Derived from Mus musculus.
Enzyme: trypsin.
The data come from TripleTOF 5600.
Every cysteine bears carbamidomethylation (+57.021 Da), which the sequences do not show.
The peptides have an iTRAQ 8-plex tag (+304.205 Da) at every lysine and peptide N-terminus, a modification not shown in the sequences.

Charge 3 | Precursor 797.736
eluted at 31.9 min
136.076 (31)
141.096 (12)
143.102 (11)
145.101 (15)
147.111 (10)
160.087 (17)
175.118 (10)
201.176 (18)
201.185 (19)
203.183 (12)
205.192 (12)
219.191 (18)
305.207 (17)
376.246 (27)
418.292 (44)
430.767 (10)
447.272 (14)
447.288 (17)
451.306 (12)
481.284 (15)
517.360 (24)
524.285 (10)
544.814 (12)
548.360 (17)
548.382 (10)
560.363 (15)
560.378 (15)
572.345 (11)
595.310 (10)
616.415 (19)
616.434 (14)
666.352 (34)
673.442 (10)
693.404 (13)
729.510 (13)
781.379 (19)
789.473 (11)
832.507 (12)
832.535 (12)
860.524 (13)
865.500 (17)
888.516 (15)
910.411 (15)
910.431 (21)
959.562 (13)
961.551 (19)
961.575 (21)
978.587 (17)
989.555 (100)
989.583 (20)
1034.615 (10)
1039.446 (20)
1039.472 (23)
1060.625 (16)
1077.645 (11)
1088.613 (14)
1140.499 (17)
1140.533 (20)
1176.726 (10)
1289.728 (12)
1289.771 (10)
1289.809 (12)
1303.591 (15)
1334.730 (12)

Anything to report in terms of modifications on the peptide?
None.

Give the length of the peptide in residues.
Peptide length = 19 residues.

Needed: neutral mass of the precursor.
Using (m/z − 1.00728) × 3, the mass is 2390.186 Da.

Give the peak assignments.
ion	m/z
y1 +R	175.118
y4 +SYV	524.285
y5 +A	595.310
y6 +A	666.352
y7 +D	781.379
y8 +E	910.431
y9 +E	1039.472
y10 +T	1140.533
y11 +Y	1303.591
b5	789.473
b6 +A	860.524
b6(2+)	430.767
b7 +E	989.555
b8(2+) +V	544.814
b3-17	572.345
b10-18	1334.730
a7	961.575
imm Y	136.076

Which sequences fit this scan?
1) RGAISAEVYTEEDAASYVR (secure)

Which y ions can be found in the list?
y1, y4, y5, y6, y7, y8, y9, y10 and y11.

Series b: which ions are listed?
b5, b6, b7 and b8.

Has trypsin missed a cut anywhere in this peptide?
1, on the C-terminal side of R1.